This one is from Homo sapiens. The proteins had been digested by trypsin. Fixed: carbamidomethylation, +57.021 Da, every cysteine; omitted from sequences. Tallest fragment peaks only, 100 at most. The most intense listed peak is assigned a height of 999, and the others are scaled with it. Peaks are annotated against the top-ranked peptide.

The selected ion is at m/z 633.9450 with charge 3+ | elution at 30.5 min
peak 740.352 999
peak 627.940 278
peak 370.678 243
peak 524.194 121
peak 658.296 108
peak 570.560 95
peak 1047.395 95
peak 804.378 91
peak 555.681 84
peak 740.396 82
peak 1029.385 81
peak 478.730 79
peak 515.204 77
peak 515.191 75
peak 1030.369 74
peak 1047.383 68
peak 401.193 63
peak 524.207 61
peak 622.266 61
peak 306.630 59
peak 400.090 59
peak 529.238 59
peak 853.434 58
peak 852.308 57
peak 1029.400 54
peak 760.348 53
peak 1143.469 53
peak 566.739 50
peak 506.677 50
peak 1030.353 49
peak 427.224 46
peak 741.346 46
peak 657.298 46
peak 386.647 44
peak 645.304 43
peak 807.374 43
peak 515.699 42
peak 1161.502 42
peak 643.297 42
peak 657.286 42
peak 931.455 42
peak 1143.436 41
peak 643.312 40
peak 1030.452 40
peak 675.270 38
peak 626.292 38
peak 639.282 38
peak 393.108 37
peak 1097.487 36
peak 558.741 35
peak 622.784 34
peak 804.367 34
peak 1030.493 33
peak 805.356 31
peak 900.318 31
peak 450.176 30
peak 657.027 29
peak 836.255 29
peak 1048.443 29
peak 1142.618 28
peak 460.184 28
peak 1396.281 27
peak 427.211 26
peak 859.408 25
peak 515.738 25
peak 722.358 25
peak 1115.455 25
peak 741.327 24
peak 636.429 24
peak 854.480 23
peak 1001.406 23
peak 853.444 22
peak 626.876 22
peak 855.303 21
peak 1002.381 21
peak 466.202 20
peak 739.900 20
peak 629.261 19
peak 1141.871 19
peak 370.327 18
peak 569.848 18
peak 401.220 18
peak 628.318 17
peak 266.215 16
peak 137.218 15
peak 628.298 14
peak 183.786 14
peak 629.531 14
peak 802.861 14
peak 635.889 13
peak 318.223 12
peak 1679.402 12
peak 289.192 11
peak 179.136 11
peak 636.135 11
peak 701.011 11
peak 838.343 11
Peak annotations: 370.678 y5++, 427.224 y6++, 515.191 b7-H2O++, 524.194 b7++, 529.238 internal-RDQE, 622.266 y8++, 627.940 parent-H2O+++, 629.261 b9++, 639.282 b5-H2O, 643.297 y4, 657.298 b5, 740.352 y5, 804.367 b6, 853.434 y6, 1029.385 b7-H2O, 1030.369 b7-NH3, 1047.395 b7, 1143.436 b8-NH3
Suggested sequence: QRDQEFY[+79.9663]IPY[+79.9663]RPK 0.90
Modified residues: phosphorylation on Y7 and phosphorylation on Y10
Formula: C80H120N22O28P2
Monoisotopic mass: 1898.8118 Da
Mass error: +0.7 ppm
Neutral mass: 1898.813 Da